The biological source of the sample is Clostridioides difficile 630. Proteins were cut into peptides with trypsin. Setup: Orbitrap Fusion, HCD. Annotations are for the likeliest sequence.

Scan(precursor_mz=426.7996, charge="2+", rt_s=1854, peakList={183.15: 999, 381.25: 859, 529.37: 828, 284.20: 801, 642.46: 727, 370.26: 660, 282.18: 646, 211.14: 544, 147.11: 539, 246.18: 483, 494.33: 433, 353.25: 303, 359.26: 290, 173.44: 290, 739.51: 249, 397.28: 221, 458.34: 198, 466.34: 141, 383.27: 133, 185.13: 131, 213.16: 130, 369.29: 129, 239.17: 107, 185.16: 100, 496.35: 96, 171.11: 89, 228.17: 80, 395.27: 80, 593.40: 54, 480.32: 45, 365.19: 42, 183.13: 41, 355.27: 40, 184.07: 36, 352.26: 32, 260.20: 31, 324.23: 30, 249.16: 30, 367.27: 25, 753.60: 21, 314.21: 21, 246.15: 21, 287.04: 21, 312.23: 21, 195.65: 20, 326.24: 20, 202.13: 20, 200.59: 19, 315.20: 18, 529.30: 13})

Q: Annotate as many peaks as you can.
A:
m/z 147.11: y1
m/z 246.18: y2
m/z 359.26: y3
m/z 458.34: y4
m/z 529.37: y5
m/z 642.46: y6
m/z 739.51: y7
m/z 370.26: y7²⁺
m/z 211.14: b2
m/z 324.23: b3
m/z 395.27: b4
m/z 494.33: b5
m/z 228.17: y2-H2O
m/z 183.15: a2
m/z 367.27: a4
m/z 466.34: a5
m/z 171.11: int. AV
m/z 185.13: int. LA
m/z 185.16: int. VI-CO
m/z 213.16: int. VI
m/z 282.18: int. PLA
m/z 284.20: int. LAV
m/z 312.23: int. VIV
m/z 381.25: int. PLAV
m/z 383.27: int. AVIV
m/z 397.28: int. LAVI
m/z 593.40: int. PLAVIV

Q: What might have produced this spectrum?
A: LPLAVIVK
Estimated confidence: near certain, 99%

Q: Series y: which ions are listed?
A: y1, y2, y3, y4, y5, y6 and y7.

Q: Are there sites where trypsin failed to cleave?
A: Count: 0.